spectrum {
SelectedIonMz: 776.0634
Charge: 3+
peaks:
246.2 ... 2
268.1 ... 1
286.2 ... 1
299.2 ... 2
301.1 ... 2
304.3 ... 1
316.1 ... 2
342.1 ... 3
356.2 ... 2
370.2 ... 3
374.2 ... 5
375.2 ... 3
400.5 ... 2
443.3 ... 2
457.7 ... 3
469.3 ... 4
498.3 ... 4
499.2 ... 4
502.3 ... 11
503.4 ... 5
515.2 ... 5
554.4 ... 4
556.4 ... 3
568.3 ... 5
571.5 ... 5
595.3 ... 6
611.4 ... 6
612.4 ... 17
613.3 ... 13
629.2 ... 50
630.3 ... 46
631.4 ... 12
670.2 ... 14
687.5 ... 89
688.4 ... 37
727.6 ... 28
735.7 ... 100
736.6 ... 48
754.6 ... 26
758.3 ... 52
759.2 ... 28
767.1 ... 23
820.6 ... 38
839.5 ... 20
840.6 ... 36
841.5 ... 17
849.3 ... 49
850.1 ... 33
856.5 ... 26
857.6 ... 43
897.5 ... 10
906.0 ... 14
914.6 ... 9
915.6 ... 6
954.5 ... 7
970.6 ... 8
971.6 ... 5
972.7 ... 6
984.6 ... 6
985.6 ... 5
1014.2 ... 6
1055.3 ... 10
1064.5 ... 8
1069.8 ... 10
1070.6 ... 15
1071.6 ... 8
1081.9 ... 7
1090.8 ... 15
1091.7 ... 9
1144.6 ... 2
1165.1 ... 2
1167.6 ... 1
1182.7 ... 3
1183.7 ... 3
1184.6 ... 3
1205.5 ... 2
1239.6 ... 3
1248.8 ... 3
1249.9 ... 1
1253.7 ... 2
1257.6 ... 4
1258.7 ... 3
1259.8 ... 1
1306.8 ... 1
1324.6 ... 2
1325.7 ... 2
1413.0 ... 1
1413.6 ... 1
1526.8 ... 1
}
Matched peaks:
| m/z | ion |
|---|---|
| 502.3 | y(4) |
| 687.5 | y(6) |
| 914.6 | y(8) |
| 735.7 | y(13)++ |
| 906.0 | y(16)++ |
| 856.5 | b(8) |
| 1070.6 | b(10) |
| 1184.6 | b(11) |
| 1526.8 | b(14) |
| 820.6 | b(15)++ |
| 1090.8 | b(20)++ |
| 1239.6 | y(11)-NH3 |
| 498.3 | b(5)-H2O |
| 499.2 | b(5)-NH3 |
| 611.4 | b(6)-H2O |
| 839.5 | b(8)-NH3 |
| 612.4 | b(6)-NH3 or y(5)-H2O |
| 629.2 | y(11)++ or b(6) |
| 849.3 | b(16)++ or y(15)++ |
| 897.5 | y(8)-NH3 or y(16)-NH3++ |
| 503.4 | y(4) M+1 |
| 688.4 | y(6) M+1 |
| 915.6 | y(8) M+1 |
| 1071.6 | b(10) M+1 |
Possible identities:
  SLNSNININ[+0.9840]VNNNNIGQQQVK (0.40)
  SLNSNININVN[+0.9840]NNNIGQQQVK (0.20)
  SLNSNIN[+0.9840]INVNNNNIGQQQVK (0.20)
  SLNSNININVNNN[+0.9840]NIGQQQVK (0.10)
Same sequence; the site is what is uncertain.
From protein: SWI/SNF chromatin-remodeling complex subunit SWI1 (SWI1, P09547) | Protein positions: 573-593 | Organism: Saccharomyces cerevisiae | Neutral mass: 2325.168 Da

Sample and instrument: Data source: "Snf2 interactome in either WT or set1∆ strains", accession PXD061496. Biological source: Saccharomyces cerevisiae. Snf2-GFP nanobody pull-downs; proteins stacked in NuPAGE gel, in-gel trypsin digestion. Recorded for this sample: material: Snf2-GFP affinity purification; extract: GFP nanobody pull-down, in-gel trypsin digest. The digest was prepared with trypsin. Note that the instrument was Orbitrap Fusion. Fragment m/z values are accurate only to about 0.5.